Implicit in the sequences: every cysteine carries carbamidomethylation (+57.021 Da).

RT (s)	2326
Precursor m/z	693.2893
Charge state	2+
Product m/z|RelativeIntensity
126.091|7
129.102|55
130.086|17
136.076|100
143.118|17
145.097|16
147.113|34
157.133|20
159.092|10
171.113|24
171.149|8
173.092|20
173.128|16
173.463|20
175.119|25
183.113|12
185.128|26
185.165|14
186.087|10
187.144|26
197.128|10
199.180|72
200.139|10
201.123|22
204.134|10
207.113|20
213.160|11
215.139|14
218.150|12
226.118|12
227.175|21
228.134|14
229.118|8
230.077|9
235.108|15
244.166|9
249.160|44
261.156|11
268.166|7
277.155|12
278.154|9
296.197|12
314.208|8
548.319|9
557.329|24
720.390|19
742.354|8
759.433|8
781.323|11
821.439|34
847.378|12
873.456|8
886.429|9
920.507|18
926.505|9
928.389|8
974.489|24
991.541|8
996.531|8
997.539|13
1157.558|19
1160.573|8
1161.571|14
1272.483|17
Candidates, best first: {"LGGDDFDECVMK": "very likely, 90%"}
Chemical formula: C57H88N14O22S2
Share of listed intensity explained: 19%
Observed mass: 1384.564 Da
Order not fixed by the main ion series: D7-V10
Labelled peaks: y1-18 = 129.102 | y1-17 = 130.086 | a2 = 143.118 | y1 = 147.113 | b2 = 171.113 | a3 = 200.139 | b3 = 228.134 | y2 = 278.154 | y6 = 781.323 | y7 = 928.389 | y11 = 1272.483

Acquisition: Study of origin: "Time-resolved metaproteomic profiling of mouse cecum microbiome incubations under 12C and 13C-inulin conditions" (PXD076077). The enzyme used for digestion was trypsin. Instrument and fragmentation method: Orbitrap Fusion, HCD.